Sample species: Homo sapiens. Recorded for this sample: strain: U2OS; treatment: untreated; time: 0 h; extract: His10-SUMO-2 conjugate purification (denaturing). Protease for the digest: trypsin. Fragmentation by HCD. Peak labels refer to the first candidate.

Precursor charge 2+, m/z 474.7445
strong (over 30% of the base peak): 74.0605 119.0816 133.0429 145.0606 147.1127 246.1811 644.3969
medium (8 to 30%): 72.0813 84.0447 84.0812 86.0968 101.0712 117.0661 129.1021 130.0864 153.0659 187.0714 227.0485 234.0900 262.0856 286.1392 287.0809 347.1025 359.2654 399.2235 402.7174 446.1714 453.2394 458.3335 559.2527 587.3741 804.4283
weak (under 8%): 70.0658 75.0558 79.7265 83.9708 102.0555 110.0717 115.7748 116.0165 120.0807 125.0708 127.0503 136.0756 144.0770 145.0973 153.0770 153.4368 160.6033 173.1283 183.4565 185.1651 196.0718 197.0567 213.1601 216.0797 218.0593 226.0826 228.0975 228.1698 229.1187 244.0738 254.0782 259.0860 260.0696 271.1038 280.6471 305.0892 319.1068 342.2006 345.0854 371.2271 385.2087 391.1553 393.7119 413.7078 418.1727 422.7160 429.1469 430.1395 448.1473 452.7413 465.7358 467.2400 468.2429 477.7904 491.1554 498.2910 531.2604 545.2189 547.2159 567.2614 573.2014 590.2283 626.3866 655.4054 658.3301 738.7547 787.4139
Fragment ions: 147.1127 (y1) | 246.1811 (y2) | 359.2654 (y3) | 458.3335 (y4) | 587.3741 (y5) | 644.3969 (y6) | 804.4283 (y7) | 402.7174 (y7^2) | 145.0606 (b1) | 305.0892 (b2) | 491.1554 (b4) | 590.2283 (b5) | 129.1021 (y1-18) | 130.0864 (y1-17) | 228.1698 (y2-18) | 626.3866 (y6-18) | 393.7119 (y7-18^2) | 287.0809 (b2-18) | 117.0661 (a1) | 465.7358 (prec-18^2) | 185.1651 (internal VI-28) | 187.0714 (internal GE) | 213.1601 (internal VI) | 218.0593 (internal C[+57.0215]G) | 229.1187 (internal EV) | 286.1392 (internal GEV) | 342.2006 (internal EVI) | 347.1025 (internal C[+57.0215]GE) | 399.2235 (internal GEVI) | 446.1714 (internal C[+57.0215]GEV) | 72.0813 (imm(V)) | 74.0605 (imm(T)) | 84.0447 (imm(E-18)) | 84.0812 (imm(K-17)) | 86.0968 (imm(L/I)) | 102.0555 (imm(E)) | 133.0429 (imm(C(cam)))
Sequences that fit: {"[+43.0058]-TC[+57.0215]GEVIVK": "99%"}
Modifications: carbamylation on the N-terminus and carbamidomethylation on C2 | Calculated monoisotopic mass: 947.4746 Da | Precursor error: -0.2 ppm | Source protein: Zinc finger protein 281 (ZNF281, Q9Y2X9) | Residues: 366-373 | Species: Homo sapiens | Neutral mass: 947.474 Da | Order taken from the database: none